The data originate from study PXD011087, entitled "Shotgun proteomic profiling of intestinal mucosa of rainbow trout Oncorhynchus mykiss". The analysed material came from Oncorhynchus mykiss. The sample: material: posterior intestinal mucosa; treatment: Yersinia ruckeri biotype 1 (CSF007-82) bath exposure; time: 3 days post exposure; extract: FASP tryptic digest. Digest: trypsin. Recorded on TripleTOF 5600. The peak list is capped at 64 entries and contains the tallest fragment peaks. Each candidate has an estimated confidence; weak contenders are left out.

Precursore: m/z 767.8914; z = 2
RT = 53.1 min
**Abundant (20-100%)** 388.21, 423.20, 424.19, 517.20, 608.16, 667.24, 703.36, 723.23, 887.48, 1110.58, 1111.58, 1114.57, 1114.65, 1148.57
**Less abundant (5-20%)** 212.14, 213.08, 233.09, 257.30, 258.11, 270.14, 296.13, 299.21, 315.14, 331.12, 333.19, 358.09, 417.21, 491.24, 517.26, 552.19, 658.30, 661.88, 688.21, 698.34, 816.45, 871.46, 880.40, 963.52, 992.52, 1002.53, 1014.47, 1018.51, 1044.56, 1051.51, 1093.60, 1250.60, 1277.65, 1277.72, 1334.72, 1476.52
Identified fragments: 517.26 is y5, 703.36 is y7 +SV, 816.45 is y8 +L, 887.48 is y9 +A, 1277.65 is y13, 1334.72 is y14 +G, 258.11 is b3 +EAG, 1018.51 is b11, 517.20 is b6-H2O
Call: EAGYGGLALSVEGPSK
ID confidence: fairly confident
Modifications: none | Precursor mass error: +0.5 ppm | Matched intensity: 24% | Backbone bonds with an ion: 6 of 15 | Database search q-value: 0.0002